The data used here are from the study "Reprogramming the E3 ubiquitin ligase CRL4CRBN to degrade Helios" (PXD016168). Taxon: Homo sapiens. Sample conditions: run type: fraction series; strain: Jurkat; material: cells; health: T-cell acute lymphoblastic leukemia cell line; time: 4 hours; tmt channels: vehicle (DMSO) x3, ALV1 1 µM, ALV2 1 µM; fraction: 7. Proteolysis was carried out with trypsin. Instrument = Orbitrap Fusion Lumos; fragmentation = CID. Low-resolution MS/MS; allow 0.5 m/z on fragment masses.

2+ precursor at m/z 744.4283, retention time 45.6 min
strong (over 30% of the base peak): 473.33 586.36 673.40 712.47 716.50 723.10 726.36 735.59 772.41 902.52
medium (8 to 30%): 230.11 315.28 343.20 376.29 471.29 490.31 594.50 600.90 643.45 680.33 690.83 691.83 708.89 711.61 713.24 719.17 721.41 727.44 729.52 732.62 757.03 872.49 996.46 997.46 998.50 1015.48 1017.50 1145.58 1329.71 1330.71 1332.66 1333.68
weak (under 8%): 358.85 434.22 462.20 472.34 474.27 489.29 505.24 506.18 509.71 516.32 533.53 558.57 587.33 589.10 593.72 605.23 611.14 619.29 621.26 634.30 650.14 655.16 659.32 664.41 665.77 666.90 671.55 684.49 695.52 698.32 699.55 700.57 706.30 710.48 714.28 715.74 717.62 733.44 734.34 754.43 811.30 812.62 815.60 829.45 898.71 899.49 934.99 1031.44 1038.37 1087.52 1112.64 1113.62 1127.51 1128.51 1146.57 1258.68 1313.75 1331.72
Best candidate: (tmt)-LQDSVPENK(tmt)
Est. probability: 0.99
PTMs: a TMT 6/10/11-plex tag on the N-terminus and a TMT 6/10/11-plex tag on K9
Calculated monoisotopic mass: 1486.8397 Da
Bonds covered: 8 of 8
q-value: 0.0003
Protein: Proliferation marker protein Ki-67 (MKI67, P46013)
Residues: 3079-3087
Organism: Homo sapiens
Precursor neutral mass: 1486.842 Da
Ions assigned: 315.28: a1, 343.20: b1, 376.29: y1, 471.29: b2, 473.33: y2-NH3, 474.27: y2-NH3 isotope, 490.31: y2, 586.36: b3, 587.33: b3 isotope, 619.29: y3, 673.40: b4, 698.32: y4-H2O, 716.50: y4, 717.62: y4 isotope, 735.59: prec-H2O++, 754.43: b5-H2O, 772.41: b5, 815.60: y5, 902.52: y6, 1017.50: y7, 1112.64: b8, 1113.62: b8 isotope, 1127.51: y8-H2O, 1128.51: y8-NH3, 1145.58: y8, 1146.57: y8 isotope